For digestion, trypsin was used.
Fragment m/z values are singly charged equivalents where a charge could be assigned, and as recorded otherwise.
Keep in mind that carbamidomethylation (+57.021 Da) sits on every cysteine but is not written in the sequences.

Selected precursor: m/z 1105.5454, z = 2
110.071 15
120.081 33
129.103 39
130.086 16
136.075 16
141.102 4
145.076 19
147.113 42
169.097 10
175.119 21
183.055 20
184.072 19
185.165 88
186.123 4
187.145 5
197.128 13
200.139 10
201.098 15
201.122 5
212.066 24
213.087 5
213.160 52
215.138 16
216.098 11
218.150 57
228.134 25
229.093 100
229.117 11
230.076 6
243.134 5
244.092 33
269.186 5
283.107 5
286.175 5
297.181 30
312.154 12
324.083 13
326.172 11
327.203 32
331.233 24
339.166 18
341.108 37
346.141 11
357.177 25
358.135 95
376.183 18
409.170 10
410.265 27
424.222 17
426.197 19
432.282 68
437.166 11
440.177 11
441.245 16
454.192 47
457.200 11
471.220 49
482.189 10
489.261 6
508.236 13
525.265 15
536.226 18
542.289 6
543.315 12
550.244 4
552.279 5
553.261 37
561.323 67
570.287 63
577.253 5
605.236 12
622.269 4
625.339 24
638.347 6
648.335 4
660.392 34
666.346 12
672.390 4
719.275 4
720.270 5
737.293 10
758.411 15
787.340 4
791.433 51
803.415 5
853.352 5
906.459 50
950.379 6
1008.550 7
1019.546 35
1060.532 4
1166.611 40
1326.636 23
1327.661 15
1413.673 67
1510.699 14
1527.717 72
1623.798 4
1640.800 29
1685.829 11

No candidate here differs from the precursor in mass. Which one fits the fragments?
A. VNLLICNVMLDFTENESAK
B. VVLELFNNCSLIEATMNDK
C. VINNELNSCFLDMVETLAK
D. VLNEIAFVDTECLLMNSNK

Choice C, VINNELNSCFLDMVETLAK. Matches (b and y ions) = 3 for A, 2 for B, 18 for C and 3 for D.

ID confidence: high
Peak identities:
229.09: internal NN
358.14: internal NNE
185.17: a2
1527.72: y13
432.28: y4
561.32: y5
1413.67: y12
570.29: b5
218.15: y2
213.16: b2
791.43: y7
906.46: y8
471.22: internal INNE
147.11: y1
1166.61: y10
129.10: y1-H2O
553.26: b5-NH3
1019.55: y9
660.39: y6
244.09: internal NE
120.08: F immonium
327.20: b3
1640.80: y14
357.18: internal NEL
228.13: internal IN
331.23: y3
1326.64: y11
376.18: internal FLD
339.17: internal NEL-H2O
424.22: b4-NH3
441.25: b4
215.14: internal TL
130.09: y1-NH3
201.10: internal NN-CO
1510.70: y13-NH3
197.13: internal TL-H2O
543.32: y5-H2O
666.35: b6-NH3
216.10: internal NE-CO
229.12: internal LD
346.14: internal DMV
200.14: y2-H2O
542.29: a5
187.15: internal TL-CO
201.12: y2-NH3
243.13: internal EL
286.18: internal TLA
552.28: b5-H2O